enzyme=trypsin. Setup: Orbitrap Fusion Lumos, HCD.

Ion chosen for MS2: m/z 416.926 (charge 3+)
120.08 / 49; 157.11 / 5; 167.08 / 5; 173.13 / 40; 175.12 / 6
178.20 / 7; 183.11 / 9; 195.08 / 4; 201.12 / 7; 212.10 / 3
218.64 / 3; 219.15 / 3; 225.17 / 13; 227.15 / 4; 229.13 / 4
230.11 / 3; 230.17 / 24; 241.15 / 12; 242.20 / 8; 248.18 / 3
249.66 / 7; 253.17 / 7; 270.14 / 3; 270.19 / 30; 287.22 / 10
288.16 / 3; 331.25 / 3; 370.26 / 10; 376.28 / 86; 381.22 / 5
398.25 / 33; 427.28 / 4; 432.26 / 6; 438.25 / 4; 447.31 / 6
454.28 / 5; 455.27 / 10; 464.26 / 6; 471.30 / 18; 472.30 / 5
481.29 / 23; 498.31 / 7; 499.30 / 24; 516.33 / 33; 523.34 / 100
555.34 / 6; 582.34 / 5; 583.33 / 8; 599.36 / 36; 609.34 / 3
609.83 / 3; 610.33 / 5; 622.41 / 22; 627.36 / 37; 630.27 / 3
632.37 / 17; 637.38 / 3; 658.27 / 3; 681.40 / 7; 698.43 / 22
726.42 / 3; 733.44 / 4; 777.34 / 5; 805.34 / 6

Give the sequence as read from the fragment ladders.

The precursor m/z of 416.926 at charge 3+ translates to a neutral mass of 1247.756 Da.

y fragments, read from the C-terminus, starting with one water and one proton (19.018):
y1 376.28: +357.26 = K(+229.16)
y2 523.34: +147.06 = F
y3 622.41: +99.07 = V
Last y -> MH+ (whole peptide): 626.35 = a stretch that the mass alone does not identify

From the N-terminus, the b series, with one proton (1.007) as its origin:
b2 270.19: +269.18 = a gap that may be L/I + R (this step gives no order)
b3 398.25: +128.06 = Q
b4 499.30: +101.05 = T
b5 627.36: +128.06 = Q
b6 726.42: +99.06 = V
The last b ion falls 504.33 short of MH+ minus water, which corresponds to a gap that may be F + K(+229.16) (this step gives no order)

From these steps alone: [269.18]QTQVFK[TMT6plex].

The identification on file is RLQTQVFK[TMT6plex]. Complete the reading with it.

269.18 = RL (calculated 269.185)
Whole peptide: calculated 1247.755 Da, measured 1247.756.

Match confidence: high, 99%
Peak labels: [(120.08, "immonium F"), (212.10, "int(QT-H2O)"), (230.11, "int(QT)"), (230.17, "cleaved tag"), (241.15, "b4-H2O²⁺"), (242.20, "a2"), (253.17, "b2-NH3"), (270.19, "b2"), (370.26, "a3"), (376.28, "y1"), (381.22, "b3-NH3"), (398.25, "b3"), (471.30, "a4"), (481.29, "b4-H2O"), (499.30, "b4"), (523.34, "y2"), (599.36, "a5"), (609.34, "b5-H2O"), (610.33, "b5-NH3"), (622.41, "y3"), (627.36, "b5"), (698.43, "a6"), (726.42, "b6"), (733.44, "y4-NH3")]